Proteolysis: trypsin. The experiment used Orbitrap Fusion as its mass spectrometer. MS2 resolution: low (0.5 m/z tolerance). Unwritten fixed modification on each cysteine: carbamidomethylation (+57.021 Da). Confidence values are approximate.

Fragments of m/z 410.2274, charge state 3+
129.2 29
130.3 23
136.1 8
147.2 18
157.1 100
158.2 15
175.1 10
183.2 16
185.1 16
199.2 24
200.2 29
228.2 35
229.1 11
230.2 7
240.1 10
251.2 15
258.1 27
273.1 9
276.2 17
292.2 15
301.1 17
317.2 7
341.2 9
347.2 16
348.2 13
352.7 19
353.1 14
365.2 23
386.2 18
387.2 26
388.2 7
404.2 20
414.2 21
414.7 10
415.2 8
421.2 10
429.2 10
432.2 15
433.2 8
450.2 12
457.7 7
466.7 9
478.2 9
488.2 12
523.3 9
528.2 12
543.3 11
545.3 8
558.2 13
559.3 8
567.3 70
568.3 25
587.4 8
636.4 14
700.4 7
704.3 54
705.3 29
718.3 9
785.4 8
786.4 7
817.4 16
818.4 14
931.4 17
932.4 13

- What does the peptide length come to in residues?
  Peptide length = 10 residues.

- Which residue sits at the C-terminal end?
  K = lysine.

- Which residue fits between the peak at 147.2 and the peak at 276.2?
  A gap of 129.0 fits glutamate (E), residue mass 129.0.

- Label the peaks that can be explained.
  * 147.2 = y_1 +K
* 276.2 = y_2 +E
* 404.2 = y_3 +Q
* 567.3 = y_4 +Y
* 704.3 = y_5 +H
* 352.7 = y_5²⁺
* 817.4 = y_6 +L
* 931.4 = y_7 +N
* 466.7 = y_7²⁺
* 523.3 = y_8²⁺ +I
* 185.1 = b_2 +AL
* 258.1 = y_2-H2O
* 387.2 = y_3-NH3
* 157.1 = a_2
* 136.1 = imm(Y)
* 388.2 = y_3-NH3 M+1
* 568.3 = y_4 M+1
* 705.3 = y_5 M+1

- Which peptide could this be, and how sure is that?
  ALINLHYQEK (secure)